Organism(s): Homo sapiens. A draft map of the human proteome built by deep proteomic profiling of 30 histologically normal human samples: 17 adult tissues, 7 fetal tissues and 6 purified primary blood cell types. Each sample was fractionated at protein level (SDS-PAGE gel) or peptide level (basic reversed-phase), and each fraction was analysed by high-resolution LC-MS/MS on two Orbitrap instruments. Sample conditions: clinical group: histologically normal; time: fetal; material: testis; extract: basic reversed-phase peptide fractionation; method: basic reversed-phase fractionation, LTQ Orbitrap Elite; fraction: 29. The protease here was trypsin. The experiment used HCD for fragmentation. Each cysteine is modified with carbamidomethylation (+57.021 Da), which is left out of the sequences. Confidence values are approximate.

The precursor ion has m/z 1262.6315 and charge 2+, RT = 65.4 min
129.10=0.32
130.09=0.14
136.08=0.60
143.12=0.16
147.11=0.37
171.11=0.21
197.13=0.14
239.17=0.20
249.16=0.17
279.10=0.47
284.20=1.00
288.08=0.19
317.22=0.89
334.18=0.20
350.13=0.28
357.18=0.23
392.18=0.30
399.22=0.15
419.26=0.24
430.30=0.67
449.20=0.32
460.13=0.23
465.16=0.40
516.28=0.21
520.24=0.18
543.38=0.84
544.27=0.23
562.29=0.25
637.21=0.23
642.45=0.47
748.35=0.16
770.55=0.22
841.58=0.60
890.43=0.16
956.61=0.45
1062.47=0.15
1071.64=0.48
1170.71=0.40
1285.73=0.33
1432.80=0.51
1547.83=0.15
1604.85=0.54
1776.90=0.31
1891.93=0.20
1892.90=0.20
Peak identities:
y1 +K: 147.11
y3 +GL: 317.22
y4 +L: 430.30
y5 +L: 543.38
y6 +V: 642.45
y7 +K: 770.55
y8 +A: 841.58
y9 +D: 956.61
y10 +D: 1071.64
y11 +V: 1170.71
y12 +D: 1285.73
y13 +F: 1432.80
y14 +D: 1547.83
y15 +G: 1604.85
y17 +GD: 1776.90
y18 +D: 1891.93
b2 +LG: 171.11
b3 +I: 284.20
b5 +YD: 562.29
b7 +AD: 748.35
y1-H2O: 129.10
y1-NH3: 130.09
b5-H2O: 544.27
a2: 143.12
int. YD: 279.10
int. DGD: 288.08
int. GIY: 334.18
int. YDA: 350.13
int. IYD: 392.18
int. GIYD: 449.20
int. YDAD: 465.16
imm Y: 136.08
Rank 1: LGIYDADGDGDFDVDDAKVLLGLK
Match confidence: 0.99
Mods: none; Intensity explained: 84%; Observed mass: 2523.248 Da; Order not shown by the fragments: L1-G2, Y4-D5, G8-D9, G22-L23